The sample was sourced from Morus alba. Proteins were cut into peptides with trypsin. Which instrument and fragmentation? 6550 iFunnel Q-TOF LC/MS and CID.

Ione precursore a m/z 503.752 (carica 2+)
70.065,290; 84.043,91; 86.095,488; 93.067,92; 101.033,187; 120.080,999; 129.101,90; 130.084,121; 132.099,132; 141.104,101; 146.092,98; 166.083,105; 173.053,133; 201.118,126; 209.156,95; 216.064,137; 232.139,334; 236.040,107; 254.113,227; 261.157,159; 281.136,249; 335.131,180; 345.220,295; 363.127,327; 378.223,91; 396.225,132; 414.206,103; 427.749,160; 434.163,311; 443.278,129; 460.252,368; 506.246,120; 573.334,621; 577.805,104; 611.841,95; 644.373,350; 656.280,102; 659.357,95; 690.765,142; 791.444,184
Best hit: (carb)-GDFAIDIGR - 90%
Modified residues: carbamylation on the N-terminus
Calculated mass: 1005.4880 Da
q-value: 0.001
Protein match: Nucleoside diphosphate kinase (L484_001634, W9SL33)
Residues: 103-111
Measured neutral mass: 1005.489 Da
Order taken from the database: G8-R9
Ions assigned: 86.095 is imm. L/I | 101.033 is b1 | 120.080 is imm. F | 216.064 is b2 | 232.139 is y2 | 335.131 is a3 | 345.220 is y3 | 363.127 is b3 | 396.225 is y7^2 | 434.163 is b4 | 460.252 is y4 | 573.334 is y5 | 644.373 is y6 | 791.444 is y7